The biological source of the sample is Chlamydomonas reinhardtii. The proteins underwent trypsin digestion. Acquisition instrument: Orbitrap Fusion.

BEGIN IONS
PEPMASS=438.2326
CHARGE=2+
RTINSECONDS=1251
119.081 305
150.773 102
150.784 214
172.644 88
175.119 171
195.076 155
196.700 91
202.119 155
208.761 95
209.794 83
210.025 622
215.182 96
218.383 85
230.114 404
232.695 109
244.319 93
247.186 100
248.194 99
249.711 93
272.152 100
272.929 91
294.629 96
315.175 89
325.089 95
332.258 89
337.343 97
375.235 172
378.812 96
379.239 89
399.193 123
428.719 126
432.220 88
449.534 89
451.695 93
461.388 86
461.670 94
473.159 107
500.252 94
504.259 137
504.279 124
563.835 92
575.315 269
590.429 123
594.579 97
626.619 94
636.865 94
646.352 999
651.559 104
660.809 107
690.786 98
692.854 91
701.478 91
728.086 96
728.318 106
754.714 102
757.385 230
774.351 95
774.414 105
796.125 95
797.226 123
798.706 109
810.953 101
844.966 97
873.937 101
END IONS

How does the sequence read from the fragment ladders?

The precursor sits at m/z 438.2326 with charge 2+, so the neutral mass is 874.451 Da.

y ions in order from the C-terminus, measured from water plus a proton (19.018):
y1 175.119: +156.101 = R
y3 375.235: +200.116 = a gap consistent with L/I + S, or T + V
y4 504.279: +129.044 = E
y5 575.315: +71.036 = A
y6 646.352: +71.037 = A
y7 774.414: +128.062 = Q
Delta (MH+ - last y): 101.04 = T

Combined: TQAAE[200.116]R. These steps give only the mass of each gap.

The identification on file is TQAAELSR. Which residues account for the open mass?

200.116 Da is LS, whose residues add up to 200.116.
Whole peptide: calculated 874.451 Da, measured 874.451.

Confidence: 99%
What each peak is:
646.352  y6
230.114  b2
575.315  y5
757.385  y7-NH3
375.235  y3
175.119  y1
202.119  a2
504.279  y4
774.414  y7